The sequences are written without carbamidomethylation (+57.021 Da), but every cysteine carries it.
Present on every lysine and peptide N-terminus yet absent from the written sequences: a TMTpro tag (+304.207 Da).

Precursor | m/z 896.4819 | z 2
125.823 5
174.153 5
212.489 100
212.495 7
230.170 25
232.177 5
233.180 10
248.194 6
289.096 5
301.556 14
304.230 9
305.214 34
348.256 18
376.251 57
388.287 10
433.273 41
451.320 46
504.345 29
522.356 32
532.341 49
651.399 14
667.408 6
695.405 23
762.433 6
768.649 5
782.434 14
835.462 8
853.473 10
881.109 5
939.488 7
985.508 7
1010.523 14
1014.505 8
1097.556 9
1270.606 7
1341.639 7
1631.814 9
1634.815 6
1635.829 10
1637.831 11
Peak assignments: {"int(CQ)": 289.096, "tag ion": 305.214, "a_1": 348.256, "b_1": 376.251, "b_2": 433.273, "y_1": 451.320, "a_3": 504.345, "y_2": 522.356, "b_3": 532.341, "y_3": 651.399, "a_4": 667.408, "b_4": 695.405, "y_4-NH3": 762.433, "b_5": 782.434, "b_6-H2O": 835.462, "b_6": 853.473, "y_5": 939.488, "y_6": 1010.523, "y_7": 1097.556, "b_9": 1270.606, "b_10": 1341.639}
What it could be:
* AGVYSACQEAK (prob. 99%)
Monoisotopic mass: 1790.9482 Da
Error: +0.6 ppm
Share of listed intensity explained: 63%
Backbone bonds with an ion: 9 of 10
Observed mass: 1790.949 Da
Residues the ladder does not order: C7-Q8

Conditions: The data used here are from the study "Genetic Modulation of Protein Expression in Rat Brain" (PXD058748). Sample from Rattus norvegicus. Proteins were proteolysed with trypsin. Precursors were fragmented using HCD; instrument: Orbitrap Fusion.